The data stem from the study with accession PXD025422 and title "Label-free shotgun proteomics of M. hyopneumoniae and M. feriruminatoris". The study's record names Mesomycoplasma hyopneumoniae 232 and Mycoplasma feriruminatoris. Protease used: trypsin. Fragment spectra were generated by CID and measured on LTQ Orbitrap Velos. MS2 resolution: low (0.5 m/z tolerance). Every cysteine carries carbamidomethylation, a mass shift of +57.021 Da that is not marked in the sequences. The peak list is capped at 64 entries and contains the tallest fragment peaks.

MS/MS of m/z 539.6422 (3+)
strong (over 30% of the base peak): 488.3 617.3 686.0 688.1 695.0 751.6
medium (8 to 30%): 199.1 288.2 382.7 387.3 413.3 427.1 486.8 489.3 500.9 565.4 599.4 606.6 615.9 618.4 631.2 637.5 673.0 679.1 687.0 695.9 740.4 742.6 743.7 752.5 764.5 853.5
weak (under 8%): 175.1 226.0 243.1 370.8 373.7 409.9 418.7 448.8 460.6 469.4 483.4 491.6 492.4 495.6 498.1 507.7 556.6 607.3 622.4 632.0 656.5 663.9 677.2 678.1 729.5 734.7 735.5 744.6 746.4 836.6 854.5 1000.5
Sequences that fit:
1. NQLRLDLFETVLR: 99%
PTMs: none
Formula: C72H121N21O21
Monoisotopic mass: 1615.9046 Da
Mass error: +0.1 ppm
Measured neutral mass: 1615.905 Da
Peaks accounted for: y1 at 175.1; y2 at 288.2; y3 at 387.3; y4 at 488.3; y5 at 617.3; y6 at 764.5; y6++ at 382.7; y11++ at 688.1; y12++ at 751.6; b2 at 243.1; b6 at 740.4; b6++ at 370.8; b7 at 853.5; b7++ at 427.1; b8 at 1000.5; b8++ at 500.9; b9++ at 565.4; b10++ at 615.9; y5-H2O at 599.4; y6-H2O at 746.4; y10-H2O++ at 622.4; y11-H2O++ at 679.1; y4 iso1 at 489.3; y5 iso1 at 618.4; b7 iso1 at 854.5